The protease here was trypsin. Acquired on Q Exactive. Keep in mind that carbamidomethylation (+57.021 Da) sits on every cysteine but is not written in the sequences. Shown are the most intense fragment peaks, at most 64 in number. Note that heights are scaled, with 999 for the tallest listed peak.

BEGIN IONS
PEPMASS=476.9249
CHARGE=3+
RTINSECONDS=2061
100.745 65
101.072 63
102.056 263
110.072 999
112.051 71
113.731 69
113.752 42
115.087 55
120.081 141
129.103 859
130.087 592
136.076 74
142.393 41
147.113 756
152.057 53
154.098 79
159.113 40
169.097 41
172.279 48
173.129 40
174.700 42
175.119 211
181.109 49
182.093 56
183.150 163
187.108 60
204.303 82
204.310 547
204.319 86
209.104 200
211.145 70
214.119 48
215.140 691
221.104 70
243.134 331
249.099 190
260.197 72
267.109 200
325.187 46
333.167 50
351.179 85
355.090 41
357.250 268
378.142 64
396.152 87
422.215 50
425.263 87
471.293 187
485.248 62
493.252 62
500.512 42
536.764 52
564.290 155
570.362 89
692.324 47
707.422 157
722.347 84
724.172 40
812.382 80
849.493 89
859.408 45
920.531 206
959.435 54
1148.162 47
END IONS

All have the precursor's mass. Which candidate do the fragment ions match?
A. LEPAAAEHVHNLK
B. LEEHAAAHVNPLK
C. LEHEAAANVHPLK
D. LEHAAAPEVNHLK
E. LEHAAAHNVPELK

Best fit: B

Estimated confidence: very high
Assigned peaks:
m/z 147.11: y1
m/z 260.20: y2
m/z 357.25: y3
m/z 471.29: y4
m/z 570.36: y5
m/z 707.42: y6
m/z 849.49: y8
m/z 920.53: y9
m/z 243.13: b2
m/z 722.35: b7
m/z 859.41: b8
m/z 536.76: b10++
m/z 129.10: y1-H2O
m/z 130.09: y1-NH3
m/z 215.14: a2
m/z 181.11: int. HA-CO
m/z 183.15: int. PL-CO
m/z 209.10: int. HA
m/z 211.15: int. PL
m/z 214.12: int. VN
m/z 249.10: int. EH-H2O
m/z 267.11: int. EH
m/z 325.19: int. NPL
m/z 351.18: int. HVN
m/z 378.14: int. EEH-H2O
m/z 396.15: int. EEH
m/z 422.22: int. AHVN
m/z 102.06: E immonium
m/z 110.07: H immonium